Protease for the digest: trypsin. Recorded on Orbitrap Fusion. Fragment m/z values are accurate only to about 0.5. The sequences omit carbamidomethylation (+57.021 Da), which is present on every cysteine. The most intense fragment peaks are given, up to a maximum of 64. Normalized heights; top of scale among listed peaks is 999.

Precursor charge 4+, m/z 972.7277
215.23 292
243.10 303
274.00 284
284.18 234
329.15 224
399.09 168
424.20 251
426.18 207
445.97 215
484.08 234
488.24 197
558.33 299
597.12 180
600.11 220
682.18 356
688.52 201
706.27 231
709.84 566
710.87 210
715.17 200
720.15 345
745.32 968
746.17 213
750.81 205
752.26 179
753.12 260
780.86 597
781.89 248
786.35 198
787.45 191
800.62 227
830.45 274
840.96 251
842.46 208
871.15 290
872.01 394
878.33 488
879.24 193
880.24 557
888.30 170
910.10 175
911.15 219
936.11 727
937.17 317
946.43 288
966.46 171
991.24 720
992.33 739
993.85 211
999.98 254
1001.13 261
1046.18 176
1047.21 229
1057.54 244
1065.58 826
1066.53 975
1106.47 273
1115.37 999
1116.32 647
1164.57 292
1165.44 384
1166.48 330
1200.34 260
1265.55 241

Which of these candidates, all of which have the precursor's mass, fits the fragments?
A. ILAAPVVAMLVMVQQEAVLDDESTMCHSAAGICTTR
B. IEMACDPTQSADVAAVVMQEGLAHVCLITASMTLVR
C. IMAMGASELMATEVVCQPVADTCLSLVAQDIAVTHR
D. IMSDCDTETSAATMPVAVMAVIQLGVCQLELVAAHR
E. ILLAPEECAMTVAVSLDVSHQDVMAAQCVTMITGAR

IEMACDPTQSADVAAVVMQEGLAHVCLITASMTLVR, listed as B. A count of matched b and y ions gives 3 for A, 20 for B, 3 for C, 1 for D and 1 for E.

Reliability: 99%
Annotation:
243.10 b2+
274.00 y2+
488.24 y4+
682.18 y12++
706.27 y6+
720.15 b6+
750.81 y13++
786.35 y14++
800.62 y22+++
878.33 y8+
879.24 y8+ isotope
936.11 y17++ or b18-H2O++
991.24 y9+
999.98 y18++
1046.18 b9+
1065.58 y19++
1115.37 y20++ or b10-H2O+
1164.57 y21++
1200.34 y22++